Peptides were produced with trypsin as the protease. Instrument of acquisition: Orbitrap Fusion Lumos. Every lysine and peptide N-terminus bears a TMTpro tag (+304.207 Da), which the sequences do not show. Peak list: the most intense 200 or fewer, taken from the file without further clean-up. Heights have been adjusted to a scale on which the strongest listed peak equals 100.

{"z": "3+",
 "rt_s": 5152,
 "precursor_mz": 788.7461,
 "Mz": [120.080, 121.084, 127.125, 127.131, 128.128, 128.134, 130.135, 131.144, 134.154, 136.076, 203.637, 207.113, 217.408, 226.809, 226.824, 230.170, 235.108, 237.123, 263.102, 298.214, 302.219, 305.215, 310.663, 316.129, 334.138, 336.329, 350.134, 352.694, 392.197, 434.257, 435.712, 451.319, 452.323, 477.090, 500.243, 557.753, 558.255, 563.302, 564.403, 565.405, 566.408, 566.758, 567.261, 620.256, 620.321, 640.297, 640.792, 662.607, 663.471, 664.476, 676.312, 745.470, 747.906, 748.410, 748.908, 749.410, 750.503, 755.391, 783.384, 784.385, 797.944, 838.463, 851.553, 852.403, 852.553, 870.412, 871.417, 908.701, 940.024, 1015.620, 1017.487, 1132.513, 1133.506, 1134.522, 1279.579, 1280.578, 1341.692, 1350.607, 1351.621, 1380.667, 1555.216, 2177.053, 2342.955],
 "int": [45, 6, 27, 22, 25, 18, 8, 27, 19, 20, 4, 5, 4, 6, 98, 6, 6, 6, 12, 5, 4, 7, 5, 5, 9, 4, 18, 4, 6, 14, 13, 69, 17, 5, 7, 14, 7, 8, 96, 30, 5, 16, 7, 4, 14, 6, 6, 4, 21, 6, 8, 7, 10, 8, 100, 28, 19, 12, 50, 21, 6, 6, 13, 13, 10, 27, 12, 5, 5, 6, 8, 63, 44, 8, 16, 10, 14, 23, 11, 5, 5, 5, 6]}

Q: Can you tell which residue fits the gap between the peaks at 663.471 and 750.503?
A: Measured gap 87.032 versus residue mass 87.032: a match to serine (S).

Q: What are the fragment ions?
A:
mz,ion
451.319,y1
564.403,y2
663.471,y3
750.503,y4
851.553,y5
747.906,y10^2
434.257,b1
563.302,b2
620.321,b3
783.384,b4
870.412,b5
1017.487,b6
1132.513,b7
1279.579,b8
1350.607,b9
852.403,b5-H2O
755.391,a4
207.113,internal SF-CO
235.108,internal SF
263.102,internal FD
334.138,internal DFA
350.134,internal EGY
120.080,imm. F
136.076,imm. Y
305.215,cleaved tag
127.125,reporter
127.131,reporter
128.128,reporter
128.134,reporter
130.135,reporter
131.144,reporter
134.154,reporter
121.084,imm. F iso1
452.323,y1 iso1
565.405,y2 iso1
566.408,y2 iso2
664.476,y3 iso1
748.410,y10^2 iso1
784.385,b4 iso1
852.553,y5 iso1
871.417,b5 iso1
1280.578,b8 iso1
1351.621,b9 iso1

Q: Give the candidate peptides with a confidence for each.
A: EEGYSFDFAYTSVLK
P(correct): 0.99
Next best: nothing close

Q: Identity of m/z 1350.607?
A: The peak at m/z 1350.607 is b9: the first 9 residues (EEGYSFDFA), charge 1+.